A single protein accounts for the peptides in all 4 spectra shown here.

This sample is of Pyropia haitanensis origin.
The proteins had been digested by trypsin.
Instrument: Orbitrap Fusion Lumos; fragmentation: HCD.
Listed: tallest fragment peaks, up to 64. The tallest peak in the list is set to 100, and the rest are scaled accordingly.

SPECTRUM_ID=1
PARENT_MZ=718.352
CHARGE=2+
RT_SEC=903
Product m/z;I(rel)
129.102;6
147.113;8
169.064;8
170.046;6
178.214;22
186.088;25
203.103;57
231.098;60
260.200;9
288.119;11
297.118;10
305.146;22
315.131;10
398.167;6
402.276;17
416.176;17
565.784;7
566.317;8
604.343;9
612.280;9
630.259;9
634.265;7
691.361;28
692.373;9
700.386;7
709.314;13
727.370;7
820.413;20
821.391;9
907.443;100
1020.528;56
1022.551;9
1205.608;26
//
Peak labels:
y1 +K: 147.113
y2 +L: 260.200
y4 +AA: 402.276
y6 +SD: 604.343
y7 +S: 691.361
y8 +E: 820.413
y9 +S: 907.443
y10 +L: 1020.528
y12 +GQ: 1205.608
b2 +TE: 231.098
b3 +G: 288.119
b4 +Q: 416.176
y1-18: 129.102
y11-18^2: 565.784
b4-18: 398.167
a2: 203.103
int GQ: 186.088
int EGQ: 315.131
Sequence: TEGQLSESSDAALK (confidence 99%)

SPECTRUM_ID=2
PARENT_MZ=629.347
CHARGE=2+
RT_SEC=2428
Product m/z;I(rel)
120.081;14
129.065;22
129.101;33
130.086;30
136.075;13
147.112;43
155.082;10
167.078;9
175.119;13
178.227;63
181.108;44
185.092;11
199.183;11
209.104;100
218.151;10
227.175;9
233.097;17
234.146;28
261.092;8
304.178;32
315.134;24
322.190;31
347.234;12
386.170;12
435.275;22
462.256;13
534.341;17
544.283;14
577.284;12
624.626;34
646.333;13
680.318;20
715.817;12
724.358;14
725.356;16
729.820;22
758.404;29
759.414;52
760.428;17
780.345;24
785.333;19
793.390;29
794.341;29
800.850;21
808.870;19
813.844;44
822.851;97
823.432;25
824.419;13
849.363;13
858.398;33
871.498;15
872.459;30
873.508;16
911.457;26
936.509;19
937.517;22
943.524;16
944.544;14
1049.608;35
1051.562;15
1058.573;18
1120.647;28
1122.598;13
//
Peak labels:
y1 +K: 147.112
y2 +S: 234.146
y3 +L: 347.234
y4 +D: 462.256
y5 +D: 577.284
y6 +F: 724.358
y7 +V: 823.432
y8 +I: 936.509
y9 +L: 1049.608
y10 +A: 1120.647
b2 +HA: 209.104
b3 +L: 322.190
b4 +I: 435.275
b5 +V: 534.341
b8 +FDD: 911.457
y1-18: 129.101
y1-17: 130.086
b3-18: 304.178
a2: 181.108
imm(F): 120.081
y8 M+1: 937.517
Sequence: HALIVFDDLSK (confidence 99%)
Another precursor seems to contribute: AGADAILTYYAK (2+), giving b2 129.065, y2 218.151, b4 315.134, b5 386.170, y4 544.283, y7 871.498

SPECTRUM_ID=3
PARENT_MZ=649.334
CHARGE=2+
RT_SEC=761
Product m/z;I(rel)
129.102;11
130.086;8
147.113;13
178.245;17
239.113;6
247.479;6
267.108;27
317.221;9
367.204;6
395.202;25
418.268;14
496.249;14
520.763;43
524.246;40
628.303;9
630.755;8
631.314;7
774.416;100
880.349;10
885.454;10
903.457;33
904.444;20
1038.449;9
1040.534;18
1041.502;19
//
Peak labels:
y1 +K: 147.113
y3 +GL: 317.221
y4 +T: 418.268
y7 +PMQ: 774.416
y8 +E: 903.457
y9 +H: 1040.534
y9^2: 520.763
b4: 395.202
b5 +E: 524.246
b10: 1038.449
y1-18: 129.102
y1-17: 130.086
y8-18: 885.454
a5: 496.249
int HE-28: 239.113
int HE: 267.108
Sequence: TGVHEPMQTGLK (confidence 99%)

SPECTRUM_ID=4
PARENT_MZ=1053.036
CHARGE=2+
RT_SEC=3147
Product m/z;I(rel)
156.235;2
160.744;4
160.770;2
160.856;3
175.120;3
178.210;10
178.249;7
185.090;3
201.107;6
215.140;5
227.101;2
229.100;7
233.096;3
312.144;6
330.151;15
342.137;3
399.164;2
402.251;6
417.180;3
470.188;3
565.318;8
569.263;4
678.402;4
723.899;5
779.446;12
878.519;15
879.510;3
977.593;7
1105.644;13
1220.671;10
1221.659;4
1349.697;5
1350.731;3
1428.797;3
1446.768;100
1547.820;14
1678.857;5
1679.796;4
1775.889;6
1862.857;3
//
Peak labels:
y1 +R: 175.120
y4 +AGV: 402.251
y5 +Y: 565.318
y6 +L: 678.402
y7 +T: 779.446
y8 +V: 878.519
y9 +V: 977.593
y10 +Q: 1105.644
y11 +D: 1220.671
y12 +E: 1349.697
y13 +P: 1446.768
y13^2: 723.899
y14 +T: 1547.820
y15 +M: 1678.857
y16 +P: 1775.889
a2: 215.140
int PM-28: 201.107
int PM: 229.100
int MT: 233.096
int PMT: 330.151
int SPMT: 417.180
int PEDQ: 470.188
int PEDQV: 569.263
Sequence: ELSPMTPEDQVVTLYAGVR (confidence 99%)

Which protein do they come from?
Uncharacterized protein (I4F81_010842, A0ACC3CDJ7, Pyropia yezoensis).

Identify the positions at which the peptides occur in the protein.
TGVHEPMQTGLK (181-192), HALIVFDDLSK (304-314), ELSPMTPEDQVVTLYAGVR (473-491), TEGQLSESSDAALK (526-539).

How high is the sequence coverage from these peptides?
They cover 56 of 553 residues (10%).